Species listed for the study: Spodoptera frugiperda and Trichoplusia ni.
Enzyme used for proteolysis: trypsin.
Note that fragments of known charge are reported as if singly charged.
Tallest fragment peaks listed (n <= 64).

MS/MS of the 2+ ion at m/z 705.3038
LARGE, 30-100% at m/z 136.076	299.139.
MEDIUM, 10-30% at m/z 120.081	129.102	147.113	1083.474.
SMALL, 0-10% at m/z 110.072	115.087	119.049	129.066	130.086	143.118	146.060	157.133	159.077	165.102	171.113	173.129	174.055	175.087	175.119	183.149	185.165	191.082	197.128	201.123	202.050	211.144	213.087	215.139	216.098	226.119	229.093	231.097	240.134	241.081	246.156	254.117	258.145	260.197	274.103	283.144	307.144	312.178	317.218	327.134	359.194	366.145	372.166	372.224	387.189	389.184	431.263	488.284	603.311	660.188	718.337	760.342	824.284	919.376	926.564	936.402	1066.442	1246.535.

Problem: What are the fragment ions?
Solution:
  136.076 immonium Y
  299.139 a2
  120.081 immonium F
  1083.474 y9
  129.102 y1-H2O
  147.113 y1
  488.284 y5
  718.337 y7
  327.134 b2
  936.402 y8
  130.086 y1-NH3
  603.311 y6
  919.376 y8-NH3
  317.218 y3
  260.197 y2
  143.118 int(GL-CO)
  1066.442 y9-NH3
  431.263 y4
  1246.535 y10
  366.145 int(FW(diox))
  171.113 int(GL)
  229.093 int(GNG)

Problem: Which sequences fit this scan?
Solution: YYFW(diox)DDGNGLK
Confidence in the match: fairly confident

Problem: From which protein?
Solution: Signal peptidase complex subunit 3 (LOC118263785, A0A9R0E8R9, Spodoptera frugiperda), residues 288 to 298; the same sequence is also encoded elsewhere (other genes: 2).

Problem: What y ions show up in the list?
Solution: y1, y2, y3, y4, y5, y6, y7, y8, y9 and y10.

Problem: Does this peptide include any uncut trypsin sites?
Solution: Count: 0.

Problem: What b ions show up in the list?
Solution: b2.